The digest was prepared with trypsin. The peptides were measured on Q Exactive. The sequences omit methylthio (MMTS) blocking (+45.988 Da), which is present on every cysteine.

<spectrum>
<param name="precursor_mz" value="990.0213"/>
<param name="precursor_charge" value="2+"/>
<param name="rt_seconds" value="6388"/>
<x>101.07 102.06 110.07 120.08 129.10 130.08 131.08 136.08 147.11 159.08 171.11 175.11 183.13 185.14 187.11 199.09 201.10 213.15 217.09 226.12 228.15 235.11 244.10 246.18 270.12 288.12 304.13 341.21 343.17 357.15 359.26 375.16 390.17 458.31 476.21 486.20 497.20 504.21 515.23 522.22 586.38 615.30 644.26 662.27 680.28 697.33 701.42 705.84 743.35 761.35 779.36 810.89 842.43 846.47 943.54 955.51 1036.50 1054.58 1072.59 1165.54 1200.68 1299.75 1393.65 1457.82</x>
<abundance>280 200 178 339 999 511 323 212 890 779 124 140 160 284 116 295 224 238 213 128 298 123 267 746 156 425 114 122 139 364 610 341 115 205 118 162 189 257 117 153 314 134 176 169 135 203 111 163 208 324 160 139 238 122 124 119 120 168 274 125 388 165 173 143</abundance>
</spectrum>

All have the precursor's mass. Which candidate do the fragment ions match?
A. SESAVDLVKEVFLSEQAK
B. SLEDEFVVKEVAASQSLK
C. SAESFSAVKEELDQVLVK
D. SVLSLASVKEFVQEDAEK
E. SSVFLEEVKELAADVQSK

SAESFSAVKEELDQVLVK, choice C. Matched b and y ions: 2 for A, 1 for B, 23 for C, 2 for D and 1 for E.

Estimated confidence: 99%
Fragment assignments: 102.06 [E immonium], 120.08 [F immonium], 129.10 [y(1)-H2O], 130.08 [y(1)-NH3], 131.08 [a(2)], 147.11 [y(1)], 159.08 [b(2)], 235.11 [int. SF], 246.18 [y(2)], 288.12 [b(3)], 357.15 [b(4)-H2O], 359.26 [y(3)], 375.16 [b(4)], 504.21 [b(5)-H2O], 522.22 [b(5)], 586.38 [y(5)], 662.27 [b(7)-H2O], 680.28 [b(7)], 697.33 [b(13)(2+)], 701.42 [y(6)], 761.35 [b(14)(2+)], 779.36 [b(8)], 810.89 [b(15)(2+)], 846.47 [y(15)(2+)], 943.54 [y(8)], 1036.50 [b(10)], 1054.58 [y(9)-H2O], 1072.59 [y(9)], 1165.54 [b(11)], 1200.68 [y(10)], 1299.75 [y(11)], 1393.65 [b(13)], 1457.82 [y(13)]